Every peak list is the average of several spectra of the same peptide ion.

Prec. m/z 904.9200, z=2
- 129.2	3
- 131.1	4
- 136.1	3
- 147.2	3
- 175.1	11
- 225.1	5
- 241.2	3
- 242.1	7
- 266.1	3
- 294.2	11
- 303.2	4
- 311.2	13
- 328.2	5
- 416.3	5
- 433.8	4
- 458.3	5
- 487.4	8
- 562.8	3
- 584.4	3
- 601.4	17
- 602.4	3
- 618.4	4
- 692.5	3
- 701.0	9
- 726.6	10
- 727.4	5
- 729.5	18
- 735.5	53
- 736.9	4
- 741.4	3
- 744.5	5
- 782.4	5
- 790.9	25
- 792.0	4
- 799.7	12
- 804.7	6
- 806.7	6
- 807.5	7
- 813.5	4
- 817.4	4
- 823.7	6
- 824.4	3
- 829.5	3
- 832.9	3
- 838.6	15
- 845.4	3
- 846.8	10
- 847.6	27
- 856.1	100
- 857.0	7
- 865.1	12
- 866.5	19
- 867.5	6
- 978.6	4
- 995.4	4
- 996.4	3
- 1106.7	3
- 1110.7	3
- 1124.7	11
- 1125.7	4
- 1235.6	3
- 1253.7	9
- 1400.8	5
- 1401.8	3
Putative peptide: LQS[Phospho]FEEEHKNALQR
Match confidence: almost certain, 99%
Other possibilities: none found
Mods: phosphorylation on S3; Calculated monoisotopic mass: 1807.8254 Da; Intensity explained: 61%; Backbone bonds with an ion: 11 of 13; Order not shown by the fragments: L1-Q2
Peak assignments:
- 129.2	3 = ?
- 131.1	4 = ?
- 136.1	3 = ?
- 147.2	3 = ?
- 175.1	11 = y1
- 225.1	5 = b2-NH3
- 241.2	3 = ?
- 242.1	7 = b2
- 266.1	3 = ?
- 294.2	11 = ?
- 303.2	4 = y2
- 311.2	13 = b3-H3PO4
- 328.2	5 = ?
- 416.3	5 = y3
- 433.8	4 = y7++
- 458.3	5 = b4-H3PO4
- 487.4	8 = y4
- 562.8	3 = y9++
- 584.4	3 = y5-NH3
- 601.4	17 = y5
- 602.4	3 = y5 13C
- 618.4	4 = ?
- 692.5	3 = ?
- 701.0	9 = y11++
- 726.6	10 = ?
- 727.4	5 = ?
- 729.5	18 = y6
- 735.5	53 = y12-H3PO4++
- 736.9	4 = ?
- 741.4	3 = ?
- 744.5	5 = ?
- 782.4	5 = ?
- 790.9	25 = ?
- 792.0	4 = ?
- 799.7	12 = y13-H3PO4++
- 804.7	6 = ?
- 806.7	6 = ?
- 807.5	7 = ?
- 813.5	4 = ?
- 817.4	4 = ?
- 823.7	6 = ?
- 824.4	3 = ?
- 829.5	3 = ?
- 832.9	3 = ?
- 838.6	15 = ?
- 845.4	3 = b7-H3PO4
- 846.8	10 = ?
- 847.6	27 = ?
- 856.1	100 = p-H3PO4++
- 857.0	7 = ?
- 865.1	12 = ?
- 866.5	19 = y7
- 867.5	6 = y7 13C
- 978.6	4 = y8-NH3
- 995.4	4 = ?
- 996.4	3 = ?
- 1106.7	3 = y9-H2O
- 1110.7	3 = b9-H3PO4
- 1124.7	11 = y9
- 1125.7	4 = y9 13C
- 1235.6	3 = y10-H2O
- 1253.7	9 = y10
- 1400.8	5 = y11
- 1401.8	3 = y11 13C

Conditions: The specimen is from Zea mays. Fragmentation = HCD. Fragment m/z values are accurate only to about 0.5.